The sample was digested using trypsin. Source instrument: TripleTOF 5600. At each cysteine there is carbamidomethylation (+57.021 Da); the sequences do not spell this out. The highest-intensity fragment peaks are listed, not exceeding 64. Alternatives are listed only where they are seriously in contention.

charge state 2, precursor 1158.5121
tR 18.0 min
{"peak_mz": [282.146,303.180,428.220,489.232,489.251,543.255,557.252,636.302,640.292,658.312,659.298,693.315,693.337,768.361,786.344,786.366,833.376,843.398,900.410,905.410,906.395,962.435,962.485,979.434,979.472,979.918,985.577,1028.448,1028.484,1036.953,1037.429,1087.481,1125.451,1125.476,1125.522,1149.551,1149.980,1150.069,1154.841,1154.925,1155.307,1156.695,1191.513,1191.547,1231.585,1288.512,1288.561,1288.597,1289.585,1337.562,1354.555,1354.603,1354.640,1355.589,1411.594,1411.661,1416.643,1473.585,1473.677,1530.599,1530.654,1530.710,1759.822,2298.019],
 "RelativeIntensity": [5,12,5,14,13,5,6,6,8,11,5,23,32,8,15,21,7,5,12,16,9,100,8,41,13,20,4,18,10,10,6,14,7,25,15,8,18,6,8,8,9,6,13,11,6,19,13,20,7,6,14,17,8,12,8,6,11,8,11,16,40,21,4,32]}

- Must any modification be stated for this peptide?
  No, none.

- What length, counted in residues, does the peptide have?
  A total of 22 residues.

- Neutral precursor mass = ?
  Multiplying (m/z − 1.00728) by 2 gives a neutral mass of 2315.010 Da.

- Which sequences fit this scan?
  AATDPTTQGGQYYGPDGFGEQR (prob. 0.99)

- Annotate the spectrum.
  303.180 -> y(2) | 428.220 -> internal PTTQ | 489.251 -> y(4) | 557.252 -> b(6) | 636.302 -> y(5) | 640.292 -> b(7)-18 | 658.312 -> b(7) | 693.337 -> y(6) | 768.361 -> b(8)-18 | 786.366 -> b(8) | 843.398 -> b(9) | 900.410 -> b(10) | 905.410 -> y(8) | 962.435 -> y(9) | 979.434 -> y(18)(2+) | 1028.448 -> b(11) | 1036.953 -> y(19)(2+) | 1087.481 -> y(20)(2+) | 1125.476 -> y(10) | 1149.551 -> precursor-18(2+) | 1149.980 -> precursor-17(2+) | 1150.069 -> precursor-18(2+) isotope | 1191.513 -> b(12) | 1288.561 -> y(11) | 1289.585 -> y(11) isotope | 1337.562 -> b(13)-17 | 1354.603 -> b(13) | 1355.589 -> b(13) isotope | 1411.594 -> b(14) | 1416.643 -> y(12) | 1473.677 -> y(13) | 1530.654 -> y(14) | 1759.822 -> y(16)

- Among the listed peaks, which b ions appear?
  b6, b7, b8, b9, b10, b11, b12, b13 and b14.

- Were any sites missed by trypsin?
  No missed sites.